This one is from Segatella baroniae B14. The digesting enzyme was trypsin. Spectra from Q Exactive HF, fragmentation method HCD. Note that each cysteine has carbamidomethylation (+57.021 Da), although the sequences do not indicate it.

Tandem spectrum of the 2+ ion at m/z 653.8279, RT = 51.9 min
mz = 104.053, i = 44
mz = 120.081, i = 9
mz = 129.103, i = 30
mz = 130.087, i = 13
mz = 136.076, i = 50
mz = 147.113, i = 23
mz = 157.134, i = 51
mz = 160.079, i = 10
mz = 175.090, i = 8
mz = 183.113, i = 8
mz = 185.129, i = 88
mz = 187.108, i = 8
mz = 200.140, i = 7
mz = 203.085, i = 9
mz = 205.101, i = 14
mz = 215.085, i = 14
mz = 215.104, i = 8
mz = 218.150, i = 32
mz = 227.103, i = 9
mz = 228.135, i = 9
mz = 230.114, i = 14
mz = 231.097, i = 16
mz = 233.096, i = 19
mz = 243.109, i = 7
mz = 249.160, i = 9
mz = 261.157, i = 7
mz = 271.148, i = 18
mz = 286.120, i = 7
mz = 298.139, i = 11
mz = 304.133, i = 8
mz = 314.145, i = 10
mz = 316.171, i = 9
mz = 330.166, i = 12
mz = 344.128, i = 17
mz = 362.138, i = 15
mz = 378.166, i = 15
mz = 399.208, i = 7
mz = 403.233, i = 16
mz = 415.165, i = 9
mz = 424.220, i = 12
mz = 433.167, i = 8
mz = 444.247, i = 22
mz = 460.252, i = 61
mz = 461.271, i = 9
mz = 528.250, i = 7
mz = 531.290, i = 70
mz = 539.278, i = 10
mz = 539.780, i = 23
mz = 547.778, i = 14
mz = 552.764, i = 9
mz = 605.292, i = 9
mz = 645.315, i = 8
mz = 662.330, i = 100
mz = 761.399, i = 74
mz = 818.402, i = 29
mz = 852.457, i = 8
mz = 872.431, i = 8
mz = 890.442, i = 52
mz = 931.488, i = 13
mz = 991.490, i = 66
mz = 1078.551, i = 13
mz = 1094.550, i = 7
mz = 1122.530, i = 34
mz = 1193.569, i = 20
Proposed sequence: IAMTEVMAGGQAK (firm, 99%)
Chemical formula: C54H95N15O18S2; Calculated monoisotopic mass: 1305.6421 Da; Error: -0.6 ppm; Bonds covered: 11 of 12; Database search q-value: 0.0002
Fragment assignments: 104.05 (immonium M), 129.10 (y1-18), 130.09 (y1-17), 147.11 (y1), 157.13 (a2), 175.09 (internal-AM-28), 185.13 (b2), 200.14 (y2-18), 203.09 (internal-AM), 205.10 (internal-MT-28), 215.09 (internal-MT-18), 218.15 (y2), 231.10 (internal-TE), 233.10 (internal-MT), 243.11 (internal-GGQ), 286.12 (internal-AMT-18), 304.13 (internal-AMT), 314.15 (internal-AGGQ), 316.17 (b3), 330.17 (internal-TEV), 344.13 (internal-MTE-18), 362.14 (internal-MTE), 399.21 (b4-18), 403.23 (y4), 460.25 (y5), 528.25 (b5-18), 531.29 (y6), 552.76 (y11-18^2), 645.32 (parent-17^2), 662.33 (y7), 761.40 (y8), 872.43 (y9-18), 890.44 (y9), 991.49 (y10), 1122.53 (y11), 1193.57 (y12)